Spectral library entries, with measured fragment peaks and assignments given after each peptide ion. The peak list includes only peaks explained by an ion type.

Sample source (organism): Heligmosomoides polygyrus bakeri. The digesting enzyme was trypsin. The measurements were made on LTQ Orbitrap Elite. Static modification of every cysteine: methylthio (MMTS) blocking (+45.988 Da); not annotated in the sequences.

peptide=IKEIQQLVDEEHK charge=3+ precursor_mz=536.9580
110.071	31 immonium H
284.173	37 y2
370.720	41 b6++
542.256	21 y4
657.285	100 y5
740.436	44 b6
748.393	39 y12++
756.354	96 y6
869.438	30 y7
Est. probability: 99%

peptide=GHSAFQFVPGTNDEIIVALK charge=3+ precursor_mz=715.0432
120.080	36 immonium F
260.196	5 y2
314.645	22 b6++
353.157	4 b4
388.180	15 b7++
430.303	5 y4
485.199	5 int(PGTND)
500.226	10 b5
543.387	5 y5
626.351	18 y12-H2O++
628.284	46 b6
635.356	100 y12++
747.358	9 a7
757.338	8 b7-H2O
775.352	67 b7
785.507	6 y7
846.425	7 a8
856.409	5 b8-H2O
874.421	28 b8
1014.585	5 y9
1172.651	9 y11
1251.691	7 y12-H2O
1269.704	73 y12
Est. probability: 99%

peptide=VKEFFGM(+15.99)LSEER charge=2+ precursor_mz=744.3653
120.080	11 immonium F
228.170	75 b2
304.162	33 y2
339.202	14 b3-H2O
357.211	63 b3
433.208	38 y3
504.280	16 b4
520.237	20 y4
633.319	17 y5
651.351	13 b5
662.831	31 y11-CH4SO++
694.830	100 y11++
712.365	89 precursor-CH4SO++
735.361	21 precursor-H2O++
773.380	30 y7-CH4SO
837.378	62 y7
920.448	29 y8-CH4SO
984.445	57 y8
1067.516	33 y9-CH4SO
1131.514	61 y9
1196.558	56 y10-CH4SO
1260.557	95 y10
Est. probability: 99%

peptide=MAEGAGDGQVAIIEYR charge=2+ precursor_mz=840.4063
104.052	11 immonium M
187.073	6 int(EG)
201.088	9 int(AE)
203.084	52 b2
258.108	20 int(AEG)
329.145	16 int(AEGA)
332.127	24 b3
338.182	35 y2
389.149	19 b4
432.191	15 a5
460.187	14 b5
467.225	45 y3
580.310	63 y4
632.234	9 b7
674.846	7 y13++
693.394	36 y5
739.369	11 y14++
764.430	81 y6
817.315	9 b9
831.402	17 precursor-H2O++
863.499	51 y7
916.384	8 b10
987.419	7 b11
991.557	15 y8
1048.578	56 y9
1163.605	28 y10
1220.627	100 y11
1291.664	22 y12
1348.685	47 y13
1477.728	14 y14
Est. probability: 99%

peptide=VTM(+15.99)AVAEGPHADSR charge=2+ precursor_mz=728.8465
173.128	6 a2
219.080	9 int(M(+15.99)A)
249.091	6 int(TM(+15.99))
262.151	48 y2
318.148	10 int(M(+15.99)AV)
320.127	9 int(TM(+15.99)A)
348.157	20 b3
355.196	5 b4-CH4SO
377.179	8 y3
391.202	9 a4
401.185	5 b4-H2O
419.196	54 b4
448.216	9 y4
470.218	6 y9++
490.270	10 a5
500.256	5 b5-H2O
518.268	15 b5
519.753	7 y10++
555.272	8 y11++
589.303	6 b6
596.790	13 y12-CH4SO++
628.789	37 y12++
647.315	10 y13-CH4SO++
670.306	4 y13-H2O++
679.313	35 y13++
682.328	21 y6
696.848	47 precursor-CH4SO++
719.843	19 precursor-H2O++
739.349	57 y7
868.392	38 y8
939.429	100 y9
1038.497	32 y10
1109.534	30 y11
1195.541	10 b12
1256.565	7 y12
Est. probability: 99%